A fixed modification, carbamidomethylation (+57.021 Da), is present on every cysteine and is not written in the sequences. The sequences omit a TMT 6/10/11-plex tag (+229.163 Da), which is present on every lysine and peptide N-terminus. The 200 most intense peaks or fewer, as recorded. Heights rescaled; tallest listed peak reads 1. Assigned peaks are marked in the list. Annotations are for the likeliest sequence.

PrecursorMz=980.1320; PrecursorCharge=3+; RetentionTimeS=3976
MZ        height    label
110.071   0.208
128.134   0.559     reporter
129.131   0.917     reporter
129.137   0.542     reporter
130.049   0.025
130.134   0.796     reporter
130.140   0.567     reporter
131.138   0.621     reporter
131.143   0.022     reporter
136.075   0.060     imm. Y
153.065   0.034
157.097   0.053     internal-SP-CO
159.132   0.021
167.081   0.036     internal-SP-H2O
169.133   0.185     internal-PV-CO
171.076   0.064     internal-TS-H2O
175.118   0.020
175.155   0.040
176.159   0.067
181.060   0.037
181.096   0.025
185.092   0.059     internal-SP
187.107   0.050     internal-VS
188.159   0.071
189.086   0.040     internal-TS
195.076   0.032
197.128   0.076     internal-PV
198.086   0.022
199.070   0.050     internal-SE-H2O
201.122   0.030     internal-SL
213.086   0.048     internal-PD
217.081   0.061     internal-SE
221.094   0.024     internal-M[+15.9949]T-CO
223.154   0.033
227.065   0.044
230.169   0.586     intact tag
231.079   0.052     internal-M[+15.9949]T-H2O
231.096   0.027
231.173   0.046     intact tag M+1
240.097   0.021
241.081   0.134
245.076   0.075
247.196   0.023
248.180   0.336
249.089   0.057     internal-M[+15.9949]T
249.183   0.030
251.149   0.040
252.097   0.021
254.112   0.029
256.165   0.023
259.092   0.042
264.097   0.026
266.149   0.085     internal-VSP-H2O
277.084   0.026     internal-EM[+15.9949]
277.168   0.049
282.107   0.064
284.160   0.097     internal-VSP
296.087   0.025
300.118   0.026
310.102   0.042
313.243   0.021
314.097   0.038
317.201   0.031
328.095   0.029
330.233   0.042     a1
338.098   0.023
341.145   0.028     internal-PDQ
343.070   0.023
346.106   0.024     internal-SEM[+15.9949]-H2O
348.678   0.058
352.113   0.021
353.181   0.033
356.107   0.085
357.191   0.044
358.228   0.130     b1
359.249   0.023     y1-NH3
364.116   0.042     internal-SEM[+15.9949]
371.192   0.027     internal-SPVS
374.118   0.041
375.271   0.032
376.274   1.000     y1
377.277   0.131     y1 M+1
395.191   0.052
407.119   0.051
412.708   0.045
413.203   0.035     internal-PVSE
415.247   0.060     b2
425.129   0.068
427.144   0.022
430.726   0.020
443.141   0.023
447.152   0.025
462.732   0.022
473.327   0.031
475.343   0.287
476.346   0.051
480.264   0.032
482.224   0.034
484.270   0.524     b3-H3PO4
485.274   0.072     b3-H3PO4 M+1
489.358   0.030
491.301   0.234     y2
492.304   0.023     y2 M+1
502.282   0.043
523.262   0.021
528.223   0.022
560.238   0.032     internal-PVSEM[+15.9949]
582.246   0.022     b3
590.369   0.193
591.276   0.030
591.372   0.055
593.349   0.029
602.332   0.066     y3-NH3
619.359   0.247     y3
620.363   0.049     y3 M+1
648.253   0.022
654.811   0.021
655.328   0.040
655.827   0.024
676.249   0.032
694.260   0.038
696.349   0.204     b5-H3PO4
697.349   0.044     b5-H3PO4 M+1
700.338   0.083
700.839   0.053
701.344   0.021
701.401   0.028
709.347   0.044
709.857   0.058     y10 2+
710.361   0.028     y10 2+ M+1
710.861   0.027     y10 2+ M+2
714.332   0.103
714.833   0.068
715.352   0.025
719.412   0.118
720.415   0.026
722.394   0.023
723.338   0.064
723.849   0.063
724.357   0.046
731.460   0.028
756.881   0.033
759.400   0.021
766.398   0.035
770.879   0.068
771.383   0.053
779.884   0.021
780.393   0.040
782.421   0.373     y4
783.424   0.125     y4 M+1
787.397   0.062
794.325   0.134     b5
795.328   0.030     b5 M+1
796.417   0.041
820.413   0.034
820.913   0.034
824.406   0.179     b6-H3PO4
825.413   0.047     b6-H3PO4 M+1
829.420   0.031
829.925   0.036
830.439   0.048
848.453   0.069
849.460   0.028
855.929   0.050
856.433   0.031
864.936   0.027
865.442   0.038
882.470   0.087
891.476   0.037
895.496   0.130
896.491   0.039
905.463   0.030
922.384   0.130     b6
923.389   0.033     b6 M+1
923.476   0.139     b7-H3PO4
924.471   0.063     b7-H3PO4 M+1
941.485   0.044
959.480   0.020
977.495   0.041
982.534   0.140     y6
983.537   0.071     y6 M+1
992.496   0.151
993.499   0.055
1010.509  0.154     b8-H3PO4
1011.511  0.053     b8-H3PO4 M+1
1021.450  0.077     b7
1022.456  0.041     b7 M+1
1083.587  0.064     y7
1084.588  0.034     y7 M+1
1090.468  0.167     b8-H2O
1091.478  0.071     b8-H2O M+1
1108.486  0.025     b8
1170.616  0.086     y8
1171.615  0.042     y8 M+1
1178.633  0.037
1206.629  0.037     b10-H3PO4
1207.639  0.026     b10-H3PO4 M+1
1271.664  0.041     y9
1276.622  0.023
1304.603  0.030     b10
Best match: QGS[+79.9663]PDQVSPVSEM[+15.9949]TSTSLYQDK (very strong)
PTMs: phosphorylation on S3 and oxidation on M13
Formula: C115[13C]8H199N28[15N]2O48PS
Calculated mass: 2937.3720 Da
Precursor mass error: +0.7 ppm
Protein: Microtubule-associated protein 1B (MAP1B, P46821)
Protein's organism: Homo sapiens
Precursor neutral mass: 2937.374 Da
Order not shown by the fragments: P4-D5, P9-V10, S11-E12, S17-L18

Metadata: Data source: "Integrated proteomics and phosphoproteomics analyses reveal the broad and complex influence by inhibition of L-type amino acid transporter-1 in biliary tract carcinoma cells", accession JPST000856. In terms of species, the sample is from Homo sapiens. Sample conditions: strain: KKU-100; material: biliary tract cancer cells; extract: IMAC phosphopeptide enrichment. The proteins were cleaved with trypsin. Data acquired on Q Exactive.